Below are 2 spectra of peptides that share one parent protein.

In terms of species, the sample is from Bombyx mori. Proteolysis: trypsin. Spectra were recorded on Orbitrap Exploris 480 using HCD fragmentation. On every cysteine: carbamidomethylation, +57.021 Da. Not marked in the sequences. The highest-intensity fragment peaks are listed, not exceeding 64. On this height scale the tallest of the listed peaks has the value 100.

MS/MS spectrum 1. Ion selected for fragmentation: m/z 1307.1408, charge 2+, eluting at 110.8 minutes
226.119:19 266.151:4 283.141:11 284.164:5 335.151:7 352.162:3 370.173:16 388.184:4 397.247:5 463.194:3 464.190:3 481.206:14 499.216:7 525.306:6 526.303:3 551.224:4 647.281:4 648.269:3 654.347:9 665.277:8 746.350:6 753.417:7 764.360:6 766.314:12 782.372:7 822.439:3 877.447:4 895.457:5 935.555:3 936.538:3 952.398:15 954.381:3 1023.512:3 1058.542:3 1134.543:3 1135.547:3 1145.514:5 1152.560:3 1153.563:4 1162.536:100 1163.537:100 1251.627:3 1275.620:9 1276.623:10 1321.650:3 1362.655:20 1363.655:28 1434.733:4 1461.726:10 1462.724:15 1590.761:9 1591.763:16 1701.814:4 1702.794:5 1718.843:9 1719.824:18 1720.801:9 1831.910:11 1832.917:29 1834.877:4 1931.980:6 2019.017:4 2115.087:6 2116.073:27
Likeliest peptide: ESGPQPSVLQEVSIPIWTNSECR (firm, 99%)
Annotation:
ion	m/z
y2	335.151
y3	464.190
y4	551.224
y5	665.277
y6	766.314
y7	952.398
y9	1162.536
y10	1275.620
y11	1362.655
y12	1461.726
y13	1590.761
y14	1718.843
y15	1831.910
y18	2115.087
b5	499.216
b8	782.372
b9	895.457
b10	1023.512
b11	1152.560
b12	1251.627
y9-NH3	1145.514
y14-NH3	1701.814
b5-H2O	481.206
b8-H2O	764.360
b9-H2O	877.447
b11-H2O	1134.543
b14-NH3	1434.733
b18-NH3	1931.980
internal PQ	226.119
internal PSV-H2O	266.151
internal GPQ	283.141
internal PSV	284.164
internal SGPQ	370.173
internal PSVL	397.247
internal PSVLQ	525.306
internal PSVLQE	654.347
b11-H2O isotope	1135.547
b11 isotope	1153.563
y9 isotope	1163.537
y10 isotope	1276.623
y11 isotope	1363.655
y12 isotope	1462.724
y13 isotope	1591.763

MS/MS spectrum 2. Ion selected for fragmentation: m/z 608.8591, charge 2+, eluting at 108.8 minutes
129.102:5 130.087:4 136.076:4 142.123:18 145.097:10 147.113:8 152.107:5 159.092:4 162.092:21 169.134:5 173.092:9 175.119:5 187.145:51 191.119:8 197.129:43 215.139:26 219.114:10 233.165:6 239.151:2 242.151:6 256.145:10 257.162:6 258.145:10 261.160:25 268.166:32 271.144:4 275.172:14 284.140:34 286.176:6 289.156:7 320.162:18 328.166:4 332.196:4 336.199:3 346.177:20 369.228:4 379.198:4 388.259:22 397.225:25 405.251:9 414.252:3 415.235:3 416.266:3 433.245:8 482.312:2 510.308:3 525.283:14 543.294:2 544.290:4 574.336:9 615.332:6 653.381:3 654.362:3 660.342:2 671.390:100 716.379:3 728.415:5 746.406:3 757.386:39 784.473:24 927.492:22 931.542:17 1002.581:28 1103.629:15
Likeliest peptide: ITAFLPWIQK (firm, 99%)
Annotation:
ion	m/z
y1	147.113
y2	275.172
y3	388.259
y4	574.336
y5	671.390
y5++	336.199
y6	784.473
y7	931.542
y8	1002.581
y9	1103.629
b2	215.139
b3	286.176
b4	433.245
y1-H2O	129.102
y1-NH3	130.087
y2-H2O	257.162
y2-NH3	258.145
y5-NH3	654.362
b2-H2O	197.129
b3-H2O	268.166
b4-H2O	415.235
a2	187.145
a4	405.251
internal TA-CO	145.097
internal TA	173.092
internal AF-CO	191.119
internal AF	219.114
internal FL-CO	233.165
internal IQ	242.151
internal PW-CO	256.145
internal FL	261.160
internal PW	284.140
internal TAF	320.162
internal AFL	332.196
internal LPW	397.225
internal LPWI	510.308
internal PWIQ	525.283
internal FLPW	544.290
W immonium	159.092

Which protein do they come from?
Phenoloxidase-activating factor 2 (A0A8R2HRU0).

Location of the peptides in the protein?
ESGPQPSVLQEVSIPIWTNSECR (427-449), ITAFLPWIQK (515-524).

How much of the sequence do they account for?
covered=33; length=527 residues; coverage=6%